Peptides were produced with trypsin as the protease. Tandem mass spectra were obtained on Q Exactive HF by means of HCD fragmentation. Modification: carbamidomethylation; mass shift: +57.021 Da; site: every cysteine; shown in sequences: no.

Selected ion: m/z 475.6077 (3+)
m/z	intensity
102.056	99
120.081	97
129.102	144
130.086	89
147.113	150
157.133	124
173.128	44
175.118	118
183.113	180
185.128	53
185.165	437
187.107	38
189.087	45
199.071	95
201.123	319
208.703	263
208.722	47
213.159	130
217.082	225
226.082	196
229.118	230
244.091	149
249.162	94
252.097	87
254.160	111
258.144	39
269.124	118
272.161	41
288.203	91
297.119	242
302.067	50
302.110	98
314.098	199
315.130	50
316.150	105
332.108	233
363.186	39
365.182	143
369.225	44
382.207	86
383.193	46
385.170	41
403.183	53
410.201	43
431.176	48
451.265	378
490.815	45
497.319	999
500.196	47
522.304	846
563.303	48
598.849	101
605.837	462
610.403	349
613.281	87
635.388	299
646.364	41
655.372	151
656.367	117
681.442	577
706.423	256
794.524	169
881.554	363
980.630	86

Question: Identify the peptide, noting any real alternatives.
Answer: IDSEVSLALPRPK (99%)

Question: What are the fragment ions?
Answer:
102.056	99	imm. E
120.081	97	n/a
129.102	144	y1-H2O
130.086	89	y1-NH3
147.113	150	y1
157.133	124	n/a
173.128	44	n/a
175.118	118	n/a
183.113	180	n/a
185.128	53	n/a
185.165	437	n/a
187.107	38	n/a
189.087	45	n/a
199.071	95	n/a
201.123	319	a2
208.703	263	n/a
208.722	47	n/a
213.159	130	n/a
217.082	225	n/a
226.082	196	n/a
229.118	230	b2
244.091	149	n/a
249.162	94	y4^2
252.097	87	n/a
254.160	111	n/a
258.144	39	n/a
269.124	118	n/a
272.161	41	int SLA
288.203	91	n/a
297.119	242	n/a
302.067	50	n/a
302.110	98	n/a
314.098	199	int DSE-H2O
315.130	50	n/a
316.150	105	b3
332.108	233	int DSE
363.186	39	n/a
365.182	143	n/a
369.225	44	n/a
382.207	86	n/a
383.193	46	n/a
385.170	41	n/a
403.183	53	int SEVS
410.201	43	n/a
431.176	48	int DSEV
451.265	378	n/a
490.815	45	y9^2
497.319	999	y4
500.196	47	n/a
522.304	846	n/a
563.303	48	n/a
598.849	101	y11^2
605.837	462	n/a
610.403	349	y5
613.281	87	b6-H2O
635.388	299	n/a
646.364	41	n/a
655.372	151	n/a
656.367	117	y12^2
681.442	577	y6
706.423	256	n/a
794.524	169	y7
881.554	363	y8
980.630	86	y9

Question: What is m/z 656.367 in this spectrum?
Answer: The m/z 656.367 peak is y12^2, meaning the last 12 residues (DSEVSLALPRPK), charge 2+.